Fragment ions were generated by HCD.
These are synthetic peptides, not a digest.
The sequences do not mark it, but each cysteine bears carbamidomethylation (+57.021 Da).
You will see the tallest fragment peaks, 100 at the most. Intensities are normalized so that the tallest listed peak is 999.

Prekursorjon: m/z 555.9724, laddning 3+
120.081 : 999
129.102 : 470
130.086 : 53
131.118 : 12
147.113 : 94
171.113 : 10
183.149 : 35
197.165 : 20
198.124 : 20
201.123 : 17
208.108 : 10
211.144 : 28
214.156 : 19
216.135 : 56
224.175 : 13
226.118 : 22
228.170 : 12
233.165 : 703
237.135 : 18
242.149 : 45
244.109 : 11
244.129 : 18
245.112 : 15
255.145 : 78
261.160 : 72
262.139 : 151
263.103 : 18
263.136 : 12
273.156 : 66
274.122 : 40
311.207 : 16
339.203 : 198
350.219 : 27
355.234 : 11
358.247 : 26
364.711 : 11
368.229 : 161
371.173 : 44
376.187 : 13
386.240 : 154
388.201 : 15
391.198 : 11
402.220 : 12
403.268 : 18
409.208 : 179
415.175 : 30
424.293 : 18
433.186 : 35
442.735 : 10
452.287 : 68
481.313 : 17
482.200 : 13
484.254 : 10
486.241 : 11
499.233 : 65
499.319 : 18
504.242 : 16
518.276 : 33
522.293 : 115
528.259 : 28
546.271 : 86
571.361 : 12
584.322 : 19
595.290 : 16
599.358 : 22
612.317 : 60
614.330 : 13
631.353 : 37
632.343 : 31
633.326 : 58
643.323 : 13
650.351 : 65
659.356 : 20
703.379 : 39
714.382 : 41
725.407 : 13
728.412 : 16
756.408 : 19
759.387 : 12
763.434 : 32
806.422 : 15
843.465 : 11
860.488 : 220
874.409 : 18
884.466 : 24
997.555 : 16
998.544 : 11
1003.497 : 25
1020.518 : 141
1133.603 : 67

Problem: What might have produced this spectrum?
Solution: FIGSKLCPLQIFDK
Estimated confidence: confident

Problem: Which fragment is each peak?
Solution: 147.113: y1; 262.139: y2; 409.208: y3; 522.293: y4; 650.351: y5; 763.434: y6; 860.488: y7; 1020.518: y8; 1133.603: y9; 631.353: y10^2; 703.379: y12^2; 261.160: b2; 806.422: b7; 129.102: y1-18; 130.086: y1-17; 244.129: y2-18; 245.112: y2-17; 391.198: y3-18; 632.343: y5-18; 633.326: y5-17; 843.465: y7-17; 1003.497: y8-17; 998.544: b9-18; 233.165: a2; 171.113: int(IG); 183.149: int(PL-28); 198.124: int(SK-18); 211.144: int(PL); 214.156: int(LQ-28); 216.135: int(SK); 242.149: int(LQ); 255.145: int(GSK-18); 263.103: int(FD); 273.156: int(GSK); 274.122: int(LC); 339.203: int(PLQ); 355.234: int(LQI); 371.173: int(LCP); 376.187: int(IFD); 386.240: int(IGSK); 402.220: int(KLC); 452.287: int(PLQI); 499.233: int(CPLQ); 504.242: int(QIFD); 599.358: int(PLQIF); 714.382: int(PLQIFD); 120.081: immonium F

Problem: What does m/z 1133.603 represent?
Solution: m/z 1133.603 corresponds to y9, i.e. the last 9 residues (LCPLQIFDK), charge 1+.

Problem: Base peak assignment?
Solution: The ion immonium F accounts for m/z 120.081: the immonium ion of phenylalanine.

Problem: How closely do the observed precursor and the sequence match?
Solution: Calculated m/z 555.9726 implies an error of -0.4 ppm.